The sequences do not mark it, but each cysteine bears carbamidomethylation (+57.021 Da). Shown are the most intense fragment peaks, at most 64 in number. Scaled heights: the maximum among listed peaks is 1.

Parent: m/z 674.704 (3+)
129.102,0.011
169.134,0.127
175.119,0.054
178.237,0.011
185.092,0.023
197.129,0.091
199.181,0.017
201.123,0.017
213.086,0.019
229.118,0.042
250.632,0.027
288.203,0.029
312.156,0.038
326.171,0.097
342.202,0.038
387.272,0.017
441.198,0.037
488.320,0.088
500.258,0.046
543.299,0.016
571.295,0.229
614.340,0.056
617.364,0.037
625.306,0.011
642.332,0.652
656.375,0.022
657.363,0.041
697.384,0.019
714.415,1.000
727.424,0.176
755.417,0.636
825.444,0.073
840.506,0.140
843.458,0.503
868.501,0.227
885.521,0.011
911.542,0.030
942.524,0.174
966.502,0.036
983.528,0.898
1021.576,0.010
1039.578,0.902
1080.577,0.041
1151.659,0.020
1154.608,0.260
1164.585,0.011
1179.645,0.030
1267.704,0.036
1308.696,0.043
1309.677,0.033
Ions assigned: 175.119 = y_1 +R; 288.203 = y_2 +L; 387.272 = y_3 +V; 488.320 = y_4 +T; 617.364 = y_5 +E; 714.415 = y_6 +P; 843.458 = y_7 +E; 942.524 = y_8 +V; 1039.578 = y_9 +P; 1154.608 = y_10 +D; 500.258 = b_4; 250.632 = b_4++; 571.295 = b_5 +A; 642.332 = b_6 +A; 755.417 = b_7 +I; 868.501 = b_8 +I; 983.528 = b_9 +D; 1080.577 = b_10 +P; 1179.645 = b_11 +V; 1308.696 = b_12 +E; 697.384 = y_6-NH3; 825.444 = y_7-H2O; 1021.576 = y_9-H2O; 625.306 = b_6-NH3; 966.502 = b_9-NH3; 543.299 = a_5; 614.340 = a_6; 727.424 = a_7; 840.506 = a_8; 1151.659 = a_11; 169.134 = PV-CO internal; 185.092 = DP-CO internal; 197.129 = PV internal; 201.123 = TV internal; 213.086 = DP internal; 229.118 = ID internal; 312.156 = DPV internal; 326.171 = IDP internal; 342.202 = IID internal; 441.198 = DPVE internal
Top hit: RTNQAAIIDPVEPETVLR (99%)
Theoretical neutral mass: 2021.0906 Da | Cleavages seen: 14 of 17 | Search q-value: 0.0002 | From protein: hydroxyacylglutathione hydrolase (LOC113494704, A0A7E5VKU9) | Residues: 93-110 | Neutral mass: 2021.090 Da | Residues whose order the peaks leave open: R1-Q4

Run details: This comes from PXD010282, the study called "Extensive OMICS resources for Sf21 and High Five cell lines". Species listed for the study: Spodoptera frugiperda and Trichoplusia ni. Conditions of this sample: strain: High Five; material: cells; extract: tryptic peptides, high pH reversed-phase prefractionated; method: MaxQuant Andromeda peak list, HCD FTMS. Digestion of the proteins employed trypsin. The software merged each recognised isotope cluster into one peak at charge 1.